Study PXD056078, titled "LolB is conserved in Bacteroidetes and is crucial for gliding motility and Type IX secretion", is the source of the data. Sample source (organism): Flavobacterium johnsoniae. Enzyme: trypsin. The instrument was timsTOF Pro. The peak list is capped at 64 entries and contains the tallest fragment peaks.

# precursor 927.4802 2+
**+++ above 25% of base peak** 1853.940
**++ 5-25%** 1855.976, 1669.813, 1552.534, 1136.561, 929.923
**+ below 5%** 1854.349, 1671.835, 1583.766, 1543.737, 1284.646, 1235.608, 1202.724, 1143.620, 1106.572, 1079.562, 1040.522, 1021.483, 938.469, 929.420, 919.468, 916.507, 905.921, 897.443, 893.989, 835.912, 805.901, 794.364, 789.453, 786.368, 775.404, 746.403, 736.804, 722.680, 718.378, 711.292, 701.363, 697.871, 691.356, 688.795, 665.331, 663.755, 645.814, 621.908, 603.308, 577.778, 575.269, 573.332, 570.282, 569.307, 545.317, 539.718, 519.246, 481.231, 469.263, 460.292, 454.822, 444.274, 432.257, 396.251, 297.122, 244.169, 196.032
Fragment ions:
| m/z | ion |
|---|---|
| 244.169 | y(2) |
| 916.507 | y(8) |
| 1079.562 | y(9) |
| 1136.561 | y(10) |
| 1669.813 | y(14) |
| 718.378 | b(6) |
| 775.404 | b(7) |
| 938.469 | b(8) |
| 805.901 | b(14)(2+) |
| 701.363 | b(6)-NH3 |
| 1021.483 | b(9)-H2O |
| 1235.608 | b(11)-NH3 |
Leading candidate: ALKEEFGYTNVMQVPK 0.55
Precursor neutral mass: 1852.946 Da